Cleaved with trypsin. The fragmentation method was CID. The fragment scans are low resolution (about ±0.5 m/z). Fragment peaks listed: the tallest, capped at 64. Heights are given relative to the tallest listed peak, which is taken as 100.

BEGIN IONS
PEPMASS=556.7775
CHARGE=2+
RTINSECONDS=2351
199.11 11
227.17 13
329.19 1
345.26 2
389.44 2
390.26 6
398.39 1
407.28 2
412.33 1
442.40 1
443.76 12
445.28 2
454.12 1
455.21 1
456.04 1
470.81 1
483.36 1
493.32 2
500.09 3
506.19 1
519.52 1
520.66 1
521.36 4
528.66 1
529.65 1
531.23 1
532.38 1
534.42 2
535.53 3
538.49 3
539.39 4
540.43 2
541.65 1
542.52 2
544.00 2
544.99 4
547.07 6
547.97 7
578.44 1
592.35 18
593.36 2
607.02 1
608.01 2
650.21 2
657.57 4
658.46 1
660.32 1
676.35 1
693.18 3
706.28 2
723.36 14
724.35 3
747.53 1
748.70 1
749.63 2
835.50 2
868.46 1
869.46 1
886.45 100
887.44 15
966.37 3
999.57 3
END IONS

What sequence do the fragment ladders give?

For precursor m/z 556.7775 and charge 2+: neutral mass 1111.540 Da.

In the y series, reading runs from the C-terminus and begins at water plus a proton (19.018):
y? 592.35: +573.33 = a gap (residues unknown)
y? 723.36: +131.01 = M
y? 886.45: +163.09 = Y
y? 999.57: +113.12 = L/I
Step from the final y ion to the whole peptide (MH+): 112.98 = L/I

Take a proton (1.007) as the start and read the b series from the N-terminus:
b2 227.17: +226.16 = possibly E + P, or L/I + L/I (order not shown)
b4 521.36: +294.19 = possibly F + F, or F + M(+15.99), or M + Y, or M(+15.99) + M(+15.99) (order not shown)
b? 835.50: +314.14 = possibly K/Q + W (order not shown)
b? 966.37: +130.87 = M
MH+ - H2O - last b ion: 128.17 = K/Q

What the steps support is LLYM[gap 314.14]M(K/Q); they leave the rest open. L is written for L/I.

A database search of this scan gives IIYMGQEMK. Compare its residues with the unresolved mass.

The gap of 314.14 is GQE, calculated 314.123.
Total: 1111.541 Da calculated, 1111.540 Da from the precursor.

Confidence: 0.99
Fragment annotation: 886.45 = y7 | 592.35 = y5 | 887.44 = y7 M+1 | 723.36 = y6 | 227.17 = b2 | 443.76 = y7²⁺ | 199.11 = a2 | 547.97 = precursor-H2O²⁺ | 521.36 = b4 | 999.57 = y8 | 966.37 = b8 | 724.35 = y6 M+1 | 593.36 = y5 M+1 | 835.50 = b7